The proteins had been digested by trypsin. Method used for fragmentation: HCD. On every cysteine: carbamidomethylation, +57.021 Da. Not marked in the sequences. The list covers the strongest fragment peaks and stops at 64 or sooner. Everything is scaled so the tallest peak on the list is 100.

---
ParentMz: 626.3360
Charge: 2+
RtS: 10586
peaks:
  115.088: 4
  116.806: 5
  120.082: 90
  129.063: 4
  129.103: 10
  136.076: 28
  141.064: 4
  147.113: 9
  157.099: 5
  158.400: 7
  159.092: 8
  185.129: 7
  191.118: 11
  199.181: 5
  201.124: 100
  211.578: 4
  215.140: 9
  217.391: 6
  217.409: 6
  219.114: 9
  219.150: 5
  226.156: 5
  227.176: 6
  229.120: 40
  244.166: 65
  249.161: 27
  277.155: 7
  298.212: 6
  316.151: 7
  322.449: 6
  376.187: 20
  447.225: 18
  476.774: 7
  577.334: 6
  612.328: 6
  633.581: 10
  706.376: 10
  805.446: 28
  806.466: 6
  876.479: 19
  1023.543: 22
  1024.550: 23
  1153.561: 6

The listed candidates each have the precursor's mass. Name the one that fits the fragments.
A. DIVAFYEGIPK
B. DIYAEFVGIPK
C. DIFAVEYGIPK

Choose C, DIFAVEYGIPK. Ion types: b and y; matched: 5 for A, 4 for B and 10 for C.

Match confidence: 99%
Interpreted peaks:
a2+ 201.124
imm F 120.082
y2+ 244.166
b2+ 229.120
y7+ 805.446
imm Y 136.076
y9+ M+1 1024.550
y9+ 1023.543
b3+ 376.187
y8+ 876.479
b4+ 447.225
internal-FA-CO 191.118
y1-H2O+ 129.103
y6+ 706.376
y1+ 147.113
internal-FA 219.114
y5+ 577.334
y2-H2O+ 226.156